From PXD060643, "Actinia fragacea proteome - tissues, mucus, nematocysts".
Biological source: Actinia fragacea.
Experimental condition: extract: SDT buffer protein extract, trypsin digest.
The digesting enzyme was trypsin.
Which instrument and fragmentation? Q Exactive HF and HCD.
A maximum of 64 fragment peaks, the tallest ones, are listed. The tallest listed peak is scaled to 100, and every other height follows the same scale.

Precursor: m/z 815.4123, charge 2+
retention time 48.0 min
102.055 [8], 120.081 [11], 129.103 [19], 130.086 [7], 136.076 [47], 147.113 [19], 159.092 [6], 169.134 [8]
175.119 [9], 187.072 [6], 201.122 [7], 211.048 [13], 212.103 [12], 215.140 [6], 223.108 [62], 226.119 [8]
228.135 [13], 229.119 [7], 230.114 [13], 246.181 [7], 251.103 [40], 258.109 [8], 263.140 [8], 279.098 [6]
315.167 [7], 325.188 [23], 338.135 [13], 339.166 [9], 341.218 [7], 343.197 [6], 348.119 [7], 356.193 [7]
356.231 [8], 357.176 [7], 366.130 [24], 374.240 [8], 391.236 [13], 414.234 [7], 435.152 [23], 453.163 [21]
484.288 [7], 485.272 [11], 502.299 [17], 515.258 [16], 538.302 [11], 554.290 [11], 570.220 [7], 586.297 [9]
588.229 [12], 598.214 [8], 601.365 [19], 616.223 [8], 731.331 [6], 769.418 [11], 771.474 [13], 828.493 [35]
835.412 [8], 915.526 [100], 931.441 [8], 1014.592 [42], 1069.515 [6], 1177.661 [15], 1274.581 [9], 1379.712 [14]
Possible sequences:
#1 SYSDYVSGGIVQQVK [0.99]
PTMs: none; Calculated mass: 1628.8046 Da; Precursor mass error: +3.3 ppm; Backbone bonds with an ion: 12 of 14; Protein match: E1 ubiquitin-activating enzyme (LOC116294644, A0A6P8HP33); Precursor neutral mass: 1628.810 Da
Matched peaks:
y1	147.113
y2	246.181
y3	374.240
y4	502.299
y5	601.365
y7	771.474
y8	828.493
y9	915.526
y10	1014.592
y11	1177.661
y13	1379.712
b2	251.103
b3	338.135
b4	453.163
b5	616.223
y1-H2O	129.103
y1-NH3	130.086
y3-H2O	356.231
y4-H2O	484.288
y4-NH3	485.272
b4-H2O	435.152
b5-H2O	598.214
a2	223.108
a5	588.229
int VQ	228.135
int YV	263.140
int DY	279.098
int SGGI	315.167
int IVQ	341.218
int YSD-H2O	348.119
int VQQ	356.193
int YSD	366.130
immonium Y	136.076